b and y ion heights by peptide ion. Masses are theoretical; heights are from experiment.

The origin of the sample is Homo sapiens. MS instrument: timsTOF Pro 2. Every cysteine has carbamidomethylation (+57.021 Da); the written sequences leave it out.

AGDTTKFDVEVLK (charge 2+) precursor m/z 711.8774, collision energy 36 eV
260.197 64 y2
587.376 96 y5
721.352 49 b7
836.378 66 b8
849.472 100 y7
1163.558 21 b11
1276.642 47 b12

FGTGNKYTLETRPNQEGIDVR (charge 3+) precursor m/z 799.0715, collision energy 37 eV
274.187 74 y2
306.145 87 b3
477.209 24 b5
605.304 100 b6
642.836 53 y11 2+
768.367 10 b7
790.397 28 b14 2+
814.424 21 y14 2+
816.421 69 y7
869.415 64 b8
895.955 55 y15 2+
918.947 39 b16 2+
960.003 78 y16 2+
1027.517 43 y9
1045.535 52 y18 2+
1061.514 73 b19 2+
1111.542 51 b10

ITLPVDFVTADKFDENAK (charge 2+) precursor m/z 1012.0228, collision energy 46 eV
328.223 48 b3
332.193 32 y3
425.276 52 b4
461.235 97 y4
524.344 52 b5
576.262 78 y5
639.371 74 b6
723.331 72 y6
786.440 39 b7
851.426 21 y7
885.508 9 b8
966.453 60 y8
986.556 8 b9
1037.490 38 y9
1057.593 38 b10
1138.537 100 y10
1172.620 8 b11
1237.606 98 y11
1300.715 24 b12
1384.674 62 y12
1447.783 19 b13
1499.701 58 y13
1562.810 20 b14
1598.770 32 y14
1695.822 62 y15

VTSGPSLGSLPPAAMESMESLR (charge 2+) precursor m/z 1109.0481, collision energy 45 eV
442.230 48 b5
635.318 38 y5
642.346 100 b7
699.367 70 b8
722.350 52 y6
786.399 55 b9
851.393 26 y7
899.483 12 b10
982.433 13 y8
1093.589 17 b12
1221.560 67 y11
1318.613 57 y12
1495.746 28 b16
1575.750 13 y15

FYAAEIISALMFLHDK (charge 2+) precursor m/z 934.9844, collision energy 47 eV
311.139 100 b2
382.176 57 b3
399.199 27 y3
453.213 58 b4
512.283 77 y4
582.256 40 b5
659.351 39 y5
695.340 9 b6
790.392 20 y6
808.424 9 b7
895.456 20 b8
903.476 41 y7
966.493 35 b9
974.513 59 y8
1061.545 38 y9
1174.629 77 y10
1210.618 47 b11
1287.713 21 y11
1416.755 52 y12
1487.793 27 y13
1558.830 30 y14

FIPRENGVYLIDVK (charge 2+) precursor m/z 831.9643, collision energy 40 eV
246.181 93 y2
361.208 74 y3
474.292 100 y4
587.376 21 y5
643.356 79 b5
750.440 40 y6
757.399 21 b6
913.489 68 b8
1076.552 35 b9
1189.636 42 b10
1302.720 72 b11
1305.716 54 y11
1402.769 54 y12
1417.747 37 b12
1516.816 42 b13

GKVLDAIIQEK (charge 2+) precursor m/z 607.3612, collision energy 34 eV
285.192 9 b3
398.276 20 b4
404.214 45 y3
513.303 31 b5
517.298 70 y4
584.340 22 b6
630.382 30 y5
697.424 17 b7
701.419 8 y6
816.446 100 y7
929.530 49 y8
1028.599 9 y9
1067.609 8 b10

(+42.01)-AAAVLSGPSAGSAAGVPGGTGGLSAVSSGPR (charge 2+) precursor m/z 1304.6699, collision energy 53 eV
256.129 100 b3
329.193 63 y3
355.198 89 b4
416.225 29 y4
468.282 74 b5
503.257 26 y5
555.314 79 b6
602.326 51 y6
612.335 31 b7
709.388 24 b8
760.395 57 y8
796.420 31 b9
867.457 39 b10
924.479 15 b11
930.500 53 y10
1011.511 61 b12
1082.548 54 b13
1088.569 26 y12
1145.591 12 y13
1153.585 11 b14
1210.606 11 b15
1299.665 75 y15
1309.675 13 b16
1455.755 11 y17
1526.792 34 y18
1597.829 28 y19
1684.861 28 y20

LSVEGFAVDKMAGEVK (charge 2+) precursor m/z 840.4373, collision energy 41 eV
246.181 100 y2
300.192 35 b3
432.245 49 y4
486.256 77 b5
503.282 62 y5
634.323 36 y6
762.418 13 y7
803.430 14 b8
877.445 84 y8
918.457 99 b9
976.513 14 y9
1047.550 26 y10
1194.619 13 y11
1248.629 60 b12
1251.640 14 y12
1380.683 34 y13

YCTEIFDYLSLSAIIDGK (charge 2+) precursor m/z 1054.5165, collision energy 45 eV
319.161 100 y3
324.101 66 b2
425.149 44 b3
432.245 53 y4
545.329 62 y5
554.192 79 b4
616.366 64 y6
667.276 86 b5
703.398 12 y7
814.344 26 b6
816.483 41 y8
903.515 59 y9
929.371 12 b7
1016.599 18 y10
1179.662 76 y11
1205.518 12 b9
1294.689 12 y12
1441.757 72 y13
1492.667 27 b12
1554.841 14 y14

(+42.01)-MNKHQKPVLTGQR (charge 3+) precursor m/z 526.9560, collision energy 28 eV
360.199 12 y3
385.730 28 y7 2+
405.208 32 b6 2+
416.196 12 b3
453.734 23 b7 2+
461.247 76 y4
503.269 42 b8 2+
553.255 23 b4
574.331 100 y5
582.336 34 y10 2+
646.383 44 y11 2+
673.399 31 y6
681.314 52 b5
770.452 92 y7
809.409 41 b6
898.547 39 y8
1026.605 38 y9

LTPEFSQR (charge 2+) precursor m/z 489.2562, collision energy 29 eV
390.210 12 y3
537.278 100 y4
666.321 30 y5
763.373 72 y6
864.421 7 y7

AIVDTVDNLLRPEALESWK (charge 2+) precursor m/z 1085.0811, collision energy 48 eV
284.197 48 b3
333.192 18 y2
420.224 46 y3
500.271 73 b5
549.267 61 y4
714.367 45 b7
733.388 100 y6
941.494 75 b9
959.483 18 y8
1115.584 82 y9
1210.679 89 b11
1307.732 20 b12
1570.822 46 y13